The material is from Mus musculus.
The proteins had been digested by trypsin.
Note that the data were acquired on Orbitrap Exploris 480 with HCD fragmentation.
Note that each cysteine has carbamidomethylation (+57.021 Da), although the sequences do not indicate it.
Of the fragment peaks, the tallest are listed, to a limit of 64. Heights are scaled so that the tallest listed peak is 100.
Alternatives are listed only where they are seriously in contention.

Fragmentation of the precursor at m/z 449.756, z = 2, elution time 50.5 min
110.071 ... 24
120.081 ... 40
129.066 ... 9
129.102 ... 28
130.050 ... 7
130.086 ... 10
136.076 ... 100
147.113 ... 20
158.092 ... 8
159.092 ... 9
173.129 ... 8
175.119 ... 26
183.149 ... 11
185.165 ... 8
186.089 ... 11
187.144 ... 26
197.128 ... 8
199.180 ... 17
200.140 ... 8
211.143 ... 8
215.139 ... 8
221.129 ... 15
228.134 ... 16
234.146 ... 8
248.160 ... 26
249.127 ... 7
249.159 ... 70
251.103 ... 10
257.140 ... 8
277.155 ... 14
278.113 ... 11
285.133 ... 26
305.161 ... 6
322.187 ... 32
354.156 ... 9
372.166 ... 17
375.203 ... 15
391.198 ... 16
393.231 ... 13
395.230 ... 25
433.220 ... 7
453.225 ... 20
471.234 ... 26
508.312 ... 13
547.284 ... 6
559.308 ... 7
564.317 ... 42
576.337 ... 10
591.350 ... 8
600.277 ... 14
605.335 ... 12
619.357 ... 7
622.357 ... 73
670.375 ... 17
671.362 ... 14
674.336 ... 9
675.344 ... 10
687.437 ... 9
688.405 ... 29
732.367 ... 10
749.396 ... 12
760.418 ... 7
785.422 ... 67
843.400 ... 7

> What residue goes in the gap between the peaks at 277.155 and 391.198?
Taking the difference yields 114.043, in agreement with asparagine (N), residue mass 114.043.

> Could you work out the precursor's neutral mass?
Evaluating 2 × (m/z − 1.00728) gives 897.497 Da.

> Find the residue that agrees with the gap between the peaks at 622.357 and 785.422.
The step is 163.065; tyrosine (Y) has residue mass 163.063 and matches it.

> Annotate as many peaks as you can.
m/z 120.081: imm(F)
m/z 129.102: y1-H2O
m/z 130.086: y1-NH3
m/z 136.076: imm(Y)
m/z 147.113: y1
m/z 200.140: internal NL-CO
m/z 228.134: internal NL
m/z 248.160: y2
m/z 249.159: a2
m/z 277.155: b2
m/z 278.113: internal YN
m/z 375.203: internal NLF
m/z 391.198: b3
m/z 395.230: y3
m/z 508.312: y4
m/z 605.335: y5-NH3
m/z 622.357: y5
m/z 785.422: y6

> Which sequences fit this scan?
#1 LYNLFTK	confident, 99%

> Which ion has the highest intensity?
What appears at m/z 136.076 is imm(Y), namely the immonium ion of tyrosine.

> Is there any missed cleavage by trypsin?
It has none.